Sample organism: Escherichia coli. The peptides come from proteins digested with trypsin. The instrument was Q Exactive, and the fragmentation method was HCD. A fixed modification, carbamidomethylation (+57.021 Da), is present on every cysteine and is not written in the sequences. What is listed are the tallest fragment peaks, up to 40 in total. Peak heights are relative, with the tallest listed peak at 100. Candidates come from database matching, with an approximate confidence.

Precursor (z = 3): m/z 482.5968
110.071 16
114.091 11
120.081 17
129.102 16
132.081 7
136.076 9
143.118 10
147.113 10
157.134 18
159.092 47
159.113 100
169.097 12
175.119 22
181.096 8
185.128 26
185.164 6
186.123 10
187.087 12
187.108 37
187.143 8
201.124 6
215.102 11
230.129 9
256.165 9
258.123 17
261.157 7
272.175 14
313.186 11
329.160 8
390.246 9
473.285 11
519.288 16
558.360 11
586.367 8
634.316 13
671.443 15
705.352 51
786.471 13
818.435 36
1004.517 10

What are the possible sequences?
SVLAAWIADESKR, almost certain

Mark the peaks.
* 175.12 = y1
* 390.25 = y3
* 519.29 = y4
* 634.32 = y5
* 705.35 = y6
* 818.44 = y7
* 1004.52 = y8
* 187.11 = b2
* 169.10 = b2-H2O
* 159.11 = a2
* 157.13 = int. LA-CO
* 185.13 = int. LA
* 230.13 = int. AW-CO
* 256.17 = int. LAA
* 258.12 = int. AW
* 329.16 = int. AAW
* 159.09 = imm W

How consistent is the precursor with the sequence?
Taking 482.5964 as the calculated m/z, the error equals +0.8 ppm.